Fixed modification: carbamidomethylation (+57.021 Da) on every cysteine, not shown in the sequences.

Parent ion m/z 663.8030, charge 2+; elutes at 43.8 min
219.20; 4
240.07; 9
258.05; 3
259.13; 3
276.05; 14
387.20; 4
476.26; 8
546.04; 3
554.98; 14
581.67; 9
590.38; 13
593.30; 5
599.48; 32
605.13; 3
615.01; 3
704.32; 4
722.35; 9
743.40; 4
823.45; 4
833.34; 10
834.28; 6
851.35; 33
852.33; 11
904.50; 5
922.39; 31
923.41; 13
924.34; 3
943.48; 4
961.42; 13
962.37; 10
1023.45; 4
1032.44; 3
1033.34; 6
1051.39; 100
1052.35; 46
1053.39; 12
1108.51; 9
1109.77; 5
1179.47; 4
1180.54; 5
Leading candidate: FASMREEAEKE (very high, 99%)
Elemental formula: C55H87N15O21S
Monoisotopic mass: 1325.5922 Da
Bond coverage: 6 of 10
Source protein: Homoserine dehydrogenase (hom6, O94671)
Organism: Schizosaccharomyces pombe
Precursor neutral mass: 1325.591 Da
Residues the ladder does not order: F1-A2, S3-R5, K10-E11
Peaks accounted for:
  219.20 b2
  258.05 y2-H2O
  259.13 y2-NH3
  276.05 y2
  387.20 y3-H2O
  476.26 y4
  554.98 y9²⁺
  590.38 y10²⁺ or b10²⁺
  593.30 b5
  704.32 b6-H2O
  722.35 b6
  823.45 a7
  833.34 b7-H2O
  851.35 b7
  852.33 b7+i
  904.50 b8-H2O
  922.39 b8
  923.41 b8+i
  1023.45 a9
  1033.34 b9-H2O
  1051.39 b9
  1052.35 b9+i
  1108.51 y9

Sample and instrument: The sample was sourced from Schizosaccharomyces pombe OY26. The sample: strain: oy26; material: whole cell lysate; extract: in-gel digest with GluC. Digested with Glu-C. Instrument and fragmentation method: LTQ Orbitrap Elite, CID. MS2 resolution: low (0.5 m/z tolerance).